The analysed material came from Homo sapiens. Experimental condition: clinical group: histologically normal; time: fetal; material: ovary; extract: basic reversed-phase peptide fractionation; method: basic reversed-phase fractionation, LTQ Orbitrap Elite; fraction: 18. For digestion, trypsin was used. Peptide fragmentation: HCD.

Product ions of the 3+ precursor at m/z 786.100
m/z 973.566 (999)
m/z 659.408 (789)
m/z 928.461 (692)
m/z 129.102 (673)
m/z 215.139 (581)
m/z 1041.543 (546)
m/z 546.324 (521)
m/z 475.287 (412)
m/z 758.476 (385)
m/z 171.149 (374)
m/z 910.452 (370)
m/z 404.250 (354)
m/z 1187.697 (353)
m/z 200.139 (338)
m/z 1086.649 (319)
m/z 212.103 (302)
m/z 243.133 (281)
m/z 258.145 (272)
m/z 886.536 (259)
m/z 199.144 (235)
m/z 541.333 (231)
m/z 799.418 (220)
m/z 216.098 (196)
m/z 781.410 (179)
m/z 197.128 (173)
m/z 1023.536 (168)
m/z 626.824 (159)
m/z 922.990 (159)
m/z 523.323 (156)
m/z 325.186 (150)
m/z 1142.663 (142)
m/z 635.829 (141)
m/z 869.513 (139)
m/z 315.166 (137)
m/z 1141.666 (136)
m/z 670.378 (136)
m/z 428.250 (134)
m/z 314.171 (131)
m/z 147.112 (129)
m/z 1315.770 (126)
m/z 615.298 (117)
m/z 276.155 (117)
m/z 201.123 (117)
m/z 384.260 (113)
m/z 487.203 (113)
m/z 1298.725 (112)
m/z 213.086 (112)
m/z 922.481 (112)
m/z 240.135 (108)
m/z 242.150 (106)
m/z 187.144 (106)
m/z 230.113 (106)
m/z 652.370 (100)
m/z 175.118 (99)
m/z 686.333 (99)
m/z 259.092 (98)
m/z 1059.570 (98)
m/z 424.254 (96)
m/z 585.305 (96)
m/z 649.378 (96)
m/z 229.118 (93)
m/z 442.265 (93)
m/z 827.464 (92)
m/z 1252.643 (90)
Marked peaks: 129.102 = y1-H2O, 147.112 = y1, 200.139 = AK internal, 201.123 = LS internal, 212.103 = QT-H2O internal, 215.139 = a2, 216.098 = SQ internal, 229.118 = VE internal, 230.113 = QT internal, 242.150 = IQ internal, 243.133 = b2, 258.145 = y2-H2O, 259.092 = EE internal, 276.155 = y2, 314.171 = b3, 315.166 = SQV internal, 384.260 = LAAK internal, 404.250 = y3, 424.254 = b4-H2O, 428.250 = AKVE internal, 442.265 = b4, 475.287 = y4, 487.203 = VEEE internal, 523.323 = b5-H2O, 541.333 = b5, 546.324 = y5, 585.305 = b10²⁺, 626.824 = b11-H2O²⁺, 635.829 = b11²⁺, 649.378 = y12-H2O²⁺, 652.370 = b6-H2O, 659.408 = y6, 670.378 = b6, 758.476 = y7, 781.410 = b7-H2O, 799.418 = b7, 869.513 = y8-NH3, 886.536 = y8, 910.452 = b8-H2O, 928.461 = b8, 973.566 = y9, 1023.536 = b9-H2O, 1041.543 = b9, 1086.649 = y10, 1187.697 = y11, 1252.643 = b11-H2O, 1298.725 = y12-NH3
Peptide: ELAKVEEEIQTLSQVLAAKEK [0.90]
Mods: none; Explained intensity: 83%; Protein match: Tumor protein D52 (TPD52, P55327); Organism: Homo sapiens; Order taken from the database: E1-L2